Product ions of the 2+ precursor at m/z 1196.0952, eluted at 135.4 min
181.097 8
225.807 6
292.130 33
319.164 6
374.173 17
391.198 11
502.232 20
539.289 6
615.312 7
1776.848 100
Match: [Gln->pyro-Glu]-QVYQLPGLFC[Carbamidomethyl]YAQHIASIDGK
Posterior probability: 0.60
Observed mass: 2390.176 Da
What each peak is: 292.130 = int. YQ, 319.164 = y3, 374.173 = b3, 391.198 = int. VYQ, 502.232 = b4, 615.312 = b5, 1776.848 = y16

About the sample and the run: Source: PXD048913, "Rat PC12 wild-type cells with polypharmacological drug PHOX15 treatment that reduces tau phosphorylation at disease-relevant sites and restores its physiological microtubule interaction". Sample organism: Rattus norvegicus. Proteins were subjected to digestion with trypsin. Acquisition instrument: Q Exactive.